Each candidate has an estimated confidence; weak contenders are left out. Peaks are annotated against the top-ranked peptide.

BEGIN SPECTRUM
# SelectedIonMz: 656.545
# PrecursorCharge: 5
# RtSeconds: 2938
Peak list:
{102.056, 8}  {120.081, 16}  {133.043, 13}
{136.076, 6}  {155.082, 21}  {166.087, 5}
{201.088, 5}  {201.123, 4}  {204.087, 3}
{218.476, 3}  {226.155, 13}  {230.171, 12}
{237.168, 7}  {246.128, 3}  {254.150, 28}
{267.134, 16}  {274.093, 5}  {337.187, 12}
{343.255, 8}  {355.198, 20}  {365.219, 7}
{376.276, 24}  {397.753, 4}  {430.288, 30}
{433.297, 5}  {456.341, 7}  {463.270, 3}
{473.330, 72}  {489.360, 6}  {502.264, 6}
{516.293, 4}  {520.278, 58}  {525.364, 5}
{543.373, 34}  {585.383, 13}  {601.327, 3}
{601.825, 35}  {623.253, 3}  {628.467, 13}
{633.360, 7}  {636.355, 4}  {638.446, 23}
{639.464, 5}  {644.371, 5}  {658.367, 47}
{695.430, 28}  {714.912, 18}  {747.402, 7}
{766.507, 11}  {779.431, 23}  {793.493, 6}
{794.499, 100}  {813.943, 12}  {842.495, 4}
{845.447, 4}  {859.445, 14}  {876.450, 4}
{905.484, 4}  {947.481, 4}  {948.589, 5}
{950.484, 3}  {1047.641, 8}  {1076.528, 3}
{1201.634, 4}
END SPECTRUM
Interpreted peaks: {"y1": 376.276, "y2": 473.330, "y2++": 237.168, "y3": 633.360, "y4": 747.402, "y5": 876.450, "y6": 947.481, "y7": 1076.528, "b5++": 516.293, "b7++": 601.825, "b8++": 658.367, "b9++": 714.912, "b10++": 779.431, "b11++": 859.445, "imm(E)": 102.056, "imm(C(cam))": 133.043, "whole tag": 230.171}
Proposed peptide: [TMT6plex]-K[TMT6plex]AEEDGNLLEC[Carbamidomethyl]ISTLAEAENC[Carbamidomethyl]PK[TMT6plex]
Confidence: secure, 99%
Close rivals: none found
Molecular formula: C130[13C]12H235N32[15N]3O48S2
Share of listed intensity explained: 34%
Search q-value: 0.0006
From protein: PNMA family member 8B (Pnma8b, D3ZQN3)

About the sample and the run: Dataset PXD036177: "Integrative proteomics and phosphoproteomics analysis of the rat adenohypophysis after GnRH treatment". The analysed material came from Rattus norvegicus. Sample conditions: material: adenohypophysis; multiplexed conditions: negative control and GnRH (gonadorelin) treated. The peptides come from proteins digested with trypsin. Instrument = Q Exactive HF; fragmentation = HCD.